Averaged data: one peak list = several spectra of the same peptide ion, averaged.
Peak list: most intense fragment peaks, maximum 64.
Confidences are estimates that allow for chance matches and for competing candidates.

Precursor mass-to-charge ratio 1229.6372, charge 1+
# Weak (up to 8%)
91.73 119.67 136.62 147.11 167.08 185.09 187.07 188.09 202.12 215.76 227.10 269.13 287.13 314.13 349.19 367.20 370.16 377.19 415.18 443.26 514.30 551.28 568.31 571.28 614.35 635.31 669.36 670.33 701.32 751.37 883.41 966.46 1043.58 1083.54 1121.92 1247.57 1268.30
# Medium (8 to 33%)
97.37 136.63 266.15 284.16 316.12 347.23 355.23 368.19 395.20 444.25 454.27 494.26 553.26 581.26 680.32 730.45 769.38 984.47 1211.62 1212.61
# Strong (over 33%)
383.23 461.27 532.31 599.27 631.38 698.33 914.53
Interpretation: GEEPSVVANTVK, almost certain
Share of listed intensity explained: 78% | Cleavages seen: 9 of 11
Fragment annotation:
* 147.11 = y(1)+
* 167.08 = PS-H2O internal
* 185.09 = PS internal
* 187.07 = b(2)+
* 227.10 = EP internal
* 266.15 = PSV-H2O internal
* 269.13 = ANT-H2O internal
* 284.16 = PSV internal
* 287.13 = ANT internal
* 314.13 = EPS internal
* 316.12 = b(3)+
* 347.23 = y(3)+
* 383.23 = PSVV internal
* 443.26 = y(4)-H2O+
* 454.27 = PSVVA internal
* 461.27 = y(4)+
* 532.31 = y(5)+
* 568.31 = PSVVAN internal
* 571.28 = a(6)+
* 581.26 = b(6)-H2O+
* 599.27 = b(6)+
* 614.35 = y(6)-NH3+
* 631.38 = y(6)+
* 680.32 = b(7)-H2O+
* 698.33 = b(7)+
* 730.45 = y(7)+
* 751.37 = b(8)-H2O+
* 769.38 = b(8)+
* 883.41 = b(9)+
* 914.53 = y(9)+
* 966.46 = b(10)-H2O+
* 984.47 = b(10)+
* 1043.58 = y(10)+
* 1083.54 = b(11)+
* 1211.62 = parent-H2O+
* 1212.61 = parent-NH3+

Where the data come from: Taxon: Escherichia coli. Fragmented by HCD.